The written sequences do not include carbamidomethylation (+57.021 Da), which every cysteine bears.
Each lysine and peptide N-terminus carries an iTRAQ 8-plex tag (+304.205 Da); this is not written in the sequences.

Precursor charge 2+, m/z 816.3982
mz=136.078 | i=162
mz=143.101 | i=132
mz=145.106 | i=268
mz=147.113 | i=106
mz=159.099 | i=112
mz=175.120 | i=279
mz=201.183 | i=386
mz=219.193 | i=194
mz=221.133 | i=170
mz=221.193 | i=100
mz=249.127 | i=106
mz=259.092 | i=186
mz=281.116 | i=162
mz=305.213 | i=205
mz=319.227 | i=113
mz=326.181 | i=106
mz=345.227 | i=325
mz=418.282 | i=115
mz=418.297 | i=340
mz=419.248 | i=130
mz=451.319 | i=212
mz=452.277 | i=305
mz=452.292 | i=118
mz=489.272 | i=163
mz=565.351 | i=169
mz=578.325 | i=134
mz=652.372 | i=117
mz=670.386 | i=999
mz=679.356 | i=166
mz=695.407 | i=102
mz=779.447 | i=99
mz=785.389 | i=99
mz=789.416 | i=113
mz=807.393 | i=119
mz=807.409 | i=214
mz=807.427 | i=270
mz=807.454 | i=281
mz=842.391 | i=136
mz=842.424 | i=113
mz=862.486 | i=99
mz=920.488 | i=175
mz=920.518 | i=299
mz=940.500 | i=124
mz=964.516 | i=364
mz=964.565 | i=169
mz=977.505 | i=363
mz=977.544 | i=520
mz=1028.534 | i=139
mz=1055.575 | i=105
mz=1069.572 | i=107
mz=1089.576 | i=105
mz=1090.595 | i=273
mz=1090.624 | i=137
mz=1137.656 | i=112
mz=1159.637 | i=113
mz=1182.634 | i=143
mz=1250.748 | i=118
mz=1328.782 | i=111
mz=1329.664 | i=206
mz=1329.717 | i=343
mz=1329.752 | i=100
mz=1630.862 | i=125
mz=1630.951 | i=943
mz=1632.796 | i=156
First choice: ICTQIGLCTFD
Est. probability: 99%
Theoretical neutral mass: 1630.8002 Da | Precursor error: -11.2 ppm | Bond coverage: 7 of 10 | Species: Arachis hypogaea | Measured neutral mass: 1630.782 Da
Assigned peaks: 281.116 (y2+), 418.297 (b1+), 578.325 (b2+), 807.427 (b4+), 920.518 (b5+), 977.544 (b6+), 1090.624 (b7+), 789.416 (b4-H2O+), 807.409 (precursor-H2O++), 305.213 (intact tag)

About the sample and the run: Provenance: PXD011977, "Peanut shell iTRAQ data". The sample derives from Arachis hypogaea. Experimental condition: run type: fraction series; material: shell; extract: high-pH reversed-phase peptide fraction; itraq channels: mixed treatment conditions. Digestion was done with trypsin. Spectrometer: TripleTOF 5600.